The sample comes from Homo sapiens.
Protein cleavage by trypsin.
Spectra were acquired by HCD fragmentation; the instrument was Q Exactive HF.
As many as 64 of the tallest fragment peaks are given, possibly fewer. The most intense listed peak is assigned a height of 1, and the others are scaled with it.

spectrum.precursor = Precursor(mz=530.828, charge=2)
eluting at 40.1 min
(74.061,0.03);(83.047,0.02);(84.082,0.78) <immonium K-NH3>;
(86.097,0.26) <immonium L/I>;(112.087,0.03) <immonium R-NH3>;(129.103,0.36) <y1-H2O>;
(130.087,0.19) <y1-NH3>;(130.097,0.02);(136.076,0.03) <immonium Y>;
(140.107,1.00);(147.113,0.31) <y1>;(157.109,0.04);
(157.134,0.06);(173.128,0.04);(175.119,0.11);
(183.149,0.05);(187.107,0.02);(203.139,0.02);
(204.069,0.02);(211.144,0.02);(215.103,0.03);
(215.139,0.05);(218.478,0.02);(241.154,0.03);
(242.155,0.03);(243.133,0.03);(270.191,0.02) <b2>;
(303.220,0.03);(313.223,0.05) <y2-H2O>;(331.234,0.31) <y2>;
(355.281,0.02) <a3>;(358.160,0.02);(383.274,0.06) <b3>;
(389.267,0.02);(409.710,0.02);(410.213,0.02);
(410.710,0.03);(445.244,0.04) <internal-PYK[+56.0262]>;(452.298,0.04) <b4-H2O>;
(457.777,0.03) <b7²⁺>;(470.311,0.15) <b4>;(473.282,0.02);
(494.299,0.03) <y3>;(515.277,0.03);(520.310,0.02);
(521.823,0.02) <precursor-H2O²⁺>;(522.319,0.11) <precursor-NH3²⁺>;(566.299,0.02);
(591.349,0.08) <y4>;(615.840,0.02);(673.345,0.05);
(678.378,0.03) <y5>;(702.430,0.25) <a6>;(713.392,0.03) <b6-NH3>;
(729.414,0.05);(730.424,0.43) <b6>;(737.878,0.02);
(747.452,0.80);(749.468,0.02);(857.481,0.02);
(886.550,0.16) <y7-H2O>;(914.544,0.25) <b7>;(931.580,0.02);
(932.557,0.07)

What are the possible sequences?
RLISPYK[+56.0262]K (90%)

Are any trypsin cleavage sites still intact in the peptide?
1; cleavage was missed after R1.

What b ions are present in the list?
b2, b3, b4, b6 and b7.